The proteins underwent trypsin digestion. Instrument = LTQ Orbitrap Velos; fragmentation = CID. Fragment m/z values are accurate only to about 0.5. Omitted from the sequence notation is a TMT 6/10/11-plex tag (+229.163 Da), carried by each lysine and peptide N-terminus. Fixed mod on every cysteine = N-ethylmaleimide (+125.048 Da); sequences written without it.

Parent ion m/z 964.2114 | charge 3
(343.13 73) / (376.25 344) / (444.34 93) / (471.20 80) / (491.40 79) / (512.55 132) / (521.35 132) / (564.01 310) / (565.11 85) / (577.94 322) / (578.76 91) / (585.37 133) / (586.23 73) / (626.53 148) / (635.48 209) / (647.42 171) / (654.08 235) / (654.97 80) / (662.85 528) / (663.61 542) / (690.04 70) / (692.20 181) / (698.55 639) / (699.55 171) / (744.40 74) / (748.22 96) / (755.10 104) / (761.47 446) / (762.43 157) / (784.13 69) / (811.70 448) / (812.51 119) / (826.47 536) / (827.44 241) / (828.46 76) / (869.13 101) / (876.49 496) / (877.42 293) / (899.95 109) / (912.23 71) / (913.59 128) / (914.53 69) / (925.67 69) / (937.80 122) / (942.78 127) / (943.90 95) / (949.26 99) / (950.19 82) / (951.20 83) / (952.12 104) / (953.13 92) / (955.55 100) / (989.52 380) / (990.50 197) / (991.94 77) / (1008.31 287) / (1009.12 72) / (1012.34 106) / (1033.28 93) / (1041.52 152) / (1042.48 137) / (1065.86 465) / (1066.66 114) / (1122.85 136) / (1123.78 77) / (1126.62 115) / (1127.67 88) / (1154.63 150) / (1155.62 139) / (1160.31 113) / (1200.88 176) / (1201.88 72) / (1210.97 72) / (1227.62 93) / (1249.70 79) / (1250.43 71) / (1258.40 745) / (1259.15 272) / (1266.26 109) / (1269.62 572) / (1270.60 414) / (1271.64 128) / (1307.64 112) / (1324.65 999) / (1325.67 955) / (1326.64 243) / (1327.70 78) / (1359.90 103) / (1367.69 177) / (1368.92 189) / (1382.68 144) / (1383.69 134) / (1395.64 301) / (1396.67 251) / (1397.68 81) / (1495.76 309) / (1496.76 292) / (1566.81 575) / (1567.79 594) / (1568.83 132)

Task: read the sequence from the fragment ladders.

With m/z 964.2114 and charge 3+, the precursor has a neutral mass of 2889.612 Da.

We read the y series from the C-terminus, starting from water plus a proton (19.018):
y1 376.25: +357.23 = K(+229.16)
y2 491.40: +115.15 = D
y(n) 647.42: +156.02 = a gap consistent with R, or G + V
y(n) 761.47: +114.05 = N
y(n) 876.49: +115.02 = D
y(n) 989.52: +113.03 = L/I
y(n) 1126.62: +137.10 = H
y(n) 1227.62: +101.00 = T
y(n) 1324.65: +97.03 = P
y(n) 1395.64: +70.99 = A
Mass difference, last y ion to MH+: 1494.98 = an unassigned stretch

b series from the N-terminal end, starting value H+ (1.007):
b1 343.13: +342.12 = L/I with the terminal +229.16
b2 471.20: +128.07 = Q
b3 585.37: +114.17 = N
b5 826.47: +241.10 = a gap consistent with L/I + Q
b6 913.59: +87.12 = S
b7 1041.52: +127.93 = Q
b8 1154.63: +113.11 = L/I
b9 1269.62: +114.99 = D
b10 1382.68: +113.06 = L/I
b11 1495.76: +113.08 = L/I
b12 1566.81: +71.05 = A

These steps get as far as LQN{241.10}SQLDLLAPTHLDN{156.02}DK, leaving the gaps open. Mass does not tell L from I, so L stands for either.

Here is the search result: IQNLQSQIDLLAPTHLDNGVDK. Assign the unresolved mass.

241.10 = LQ (calculated 241.143)
156.02 = GV (calculated 156.090)
Whole peptide: calculated 2889.597 Da, measured 2889.612.

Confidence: very high
Peaks accounted for: 343.13 (b1), 376.25 (y1), 471.20 (b2), 491.40 (y2), 564.01 (y8^2), 585.37 (b3), 647.42 (y4), 662.85 (y10^2), 698.55 (y11^2 or b4), 744.40 (y5-NH3), 755.10 (y12^2), 761.47 (y5), 762.43 (y5 M+1), 784.13 (b12^2), 811.70 (y13^2), 826.47 (b5), 827.44 (b5 M+1), 869.13 (y14^2), 876.49 (y6), 877.42 (y6 M+1), 913.59 (b6), 914.53 (b6 M+1), 925.67 (y15^2), 989.52 (y7), 990.50 (y7 M+1), 1008.31 (b16^2), 1033.28 (y17^2), 1041.52 (b7), 1065.86 (b17^2), 1122.85 (b18^2), 1126.62 (y8), 1127.67 (y8 M+1), 1154.63 (b8), 1200.88 (b20^2), 1210.97 (y20^2), 1227.62 (y9), 1258.40 (b21^2), 1269.62 (b9), 1270.60 (b9 M+1), 1307.64 (y10-NH3), 1324.65 (y10), 1325.67 (y10 M+1), 1382.68 (b10), 1383.69 (b10 M+1), 1395.64 (y11), 1396.67 (y11 M+1), 1495.76 (b11), 1496.76 (b11 M+1), 1566.81 (b12), 1567.79 (b12 M+1)